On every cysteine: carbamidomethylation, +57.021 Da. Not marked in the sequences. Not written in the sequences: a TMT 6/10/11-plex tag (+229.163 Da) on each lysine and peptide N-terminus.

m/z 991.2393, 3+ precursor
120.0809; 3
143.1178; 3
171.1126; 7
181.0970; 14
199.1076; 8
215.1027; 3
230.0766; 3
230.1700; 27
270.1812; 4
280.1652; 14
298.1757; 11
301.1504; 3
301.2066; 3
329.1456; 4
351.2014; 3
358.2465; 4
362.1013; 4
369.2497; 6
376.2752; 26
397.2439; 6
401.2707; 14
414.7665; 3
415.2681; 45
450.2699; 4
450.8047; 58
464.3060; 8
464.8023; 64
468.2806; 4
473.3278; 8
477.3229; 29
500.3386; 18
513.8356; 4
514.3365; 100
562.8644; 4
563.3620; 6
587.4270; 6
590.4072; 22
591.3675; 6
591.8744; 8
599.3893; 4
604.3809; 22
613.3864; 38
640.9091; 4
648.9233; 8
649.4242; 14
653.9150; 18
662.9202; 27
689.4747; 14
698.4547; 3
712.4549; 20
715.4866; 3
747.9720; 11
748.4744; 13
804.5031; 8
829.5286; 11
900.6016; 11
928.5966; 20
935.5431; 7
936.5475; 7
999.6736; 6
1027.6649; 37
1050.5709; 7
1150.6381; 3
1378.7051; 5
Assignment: KQNVVPTVVAVGGDVDMDVLTK (99%)
Formula: C123[13C]12H230N29[15N]3O39S | Calculated monoisotopic mass: 2970.7032 Da | Bond coverage: 18 of 21 | Source protein: Collagen alpha-2(VI) chain (Col6a2, Q02788) | Location: 981-1002 | Residues the ladder does not order: G12-V15
Ion assignments:
  376.2752 y1
  477.3229 y2
  590.4072 y3
  689.4747 y4
  804.5031 y5
  935.5431 y6
  1050.5709 y7
  1378.7051 y11
  587.4270 b1
  715.4866 b2
  358.2465 b2++
  829.5286 b3
  415.2681 b3++
  928.5966 b4
  464.8023 b4++
  1027.6649 b5
  514.3365 b5++
  562.8644 b6++
  613.3864 b7++
  662.9202 b8++
  712.4549 b9++
  747.9720 b10++
  698.4547 b2-NH3
  604.3809 b7-H2O++
  653.9150 b8-H2O++
  900.6016 a4
  999.6736 a5
  143.1178 internal VA-CO
  171.1126 internal VA
  181.0970 internal PT-H2O
  199.1076 internal PT
  215.1027 internal DV
  230.0766 internal GGD
  270.1812 internal VVA
  280.1652 internal VPT-H2O
  298.1757 internal VPT
  329.1456 internal VGGD
  362.1013 internal DMD
  369.2497 internal VVAV
  397.2439 internal VVPT
  468.2806 internal PTVVA
  230.1700 cleaved tag
  748.4744 b10++ M+1
  936.5475 y6 M+1

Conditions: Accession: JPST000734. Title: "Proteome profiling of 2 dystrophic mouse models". This sample is of Mus musculus origin. The sample: strain: C57BL/6 background; material: tibialis anterior muscle; health: mixed: healthy and Duchenne muscular dystrophy models; multiplexed genotypes: wild type, mdx, mdx52 (3 mice each); fraction: IEF fraction 57. The digest was prepared with trypsin. MS/MS on Q Exactive, fragmentation by HCD.